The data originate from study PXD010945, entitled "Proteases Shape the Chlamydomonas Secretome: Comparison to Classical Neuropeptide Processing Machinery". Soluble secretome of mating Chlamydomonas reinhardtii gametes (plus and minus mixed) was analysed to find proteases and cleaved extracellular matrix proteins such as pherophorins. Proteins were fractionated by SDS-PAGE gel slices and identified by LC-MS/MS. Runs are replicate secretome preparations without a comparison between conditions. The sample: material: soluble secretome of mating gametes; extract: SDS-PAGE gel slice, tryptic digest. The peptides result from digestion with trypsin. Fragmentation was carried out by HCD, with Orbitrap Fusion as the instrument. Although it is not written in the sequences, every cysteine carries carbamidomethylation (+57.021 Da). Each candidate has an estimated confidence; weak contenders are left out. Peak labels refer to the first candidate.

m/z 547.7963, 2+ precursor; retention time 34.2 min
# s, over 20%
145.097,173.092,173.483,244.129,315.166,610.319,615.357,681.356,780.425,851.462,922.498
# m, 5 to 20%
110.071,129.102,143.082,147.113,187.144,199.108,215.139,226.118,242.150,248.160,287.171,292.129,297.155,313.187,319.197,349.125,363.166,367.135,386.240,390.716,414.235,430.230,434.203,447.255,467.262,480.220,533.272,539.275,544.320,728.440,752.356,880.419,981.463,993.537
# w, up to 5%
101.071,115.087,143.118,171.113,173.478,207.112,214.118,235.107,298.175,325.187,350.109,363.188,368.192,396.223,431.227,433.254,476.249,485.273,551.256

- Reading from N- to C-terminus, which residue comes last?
  Lysine (K)

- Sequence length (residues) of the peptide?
  Peptide length = 11 residues.

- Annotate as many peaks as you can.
  147.113 y1 +K; 248.160 y2 +T; 319.197 y3 +A; 447.255 y4 +Q; 610.319 y5 +Y; 681.356 y6 +A; 780.425 y7 +V; 390.716 y7++; 851.462 y8 +A; 922.498 y9 +A; 993.537 y10 +A; 173.092 b2 +TA; 244.129 b3 +A; 315.166 b4 +A; 414.235 b5 +V; 485.273 b6 +A; 129.102 y1-H2O; 430.230 y4-NH3; 226.118 b3-H2O; 297.155 b4-H2O; 396.223 b5-H2O; 467.262 b6-H2O; 145.097 a2; 287.171 a4; 386.240 a5; 115.087 AA-CO internal; 143.082 AA internal; 143.118 AV-CO internal; 171.113 AV internal; 207.112 AY-CO internal; 214.118 AAA internal; 235.107 AY internal; 242.150 AAV internal; 292.129 YQ internal; 313.187 AAAV internal; 363.166 AYQ internal; 434.203 AYQA internal; 101.071 imm(Q)

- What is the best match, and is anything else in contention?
  TAAAVAYQATK, 99%

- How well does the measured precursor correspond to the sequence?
  Theoretical m/z = 547.7957, thus error = +1.2 ppm.

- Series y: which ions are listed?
  y1, y2, y3, y4, y5, y6, y7, y8, y9 and y10.

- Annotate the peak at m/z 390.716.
  m/z 390.716: y7++, the last 7 residues (VAYQATK), charge 2+.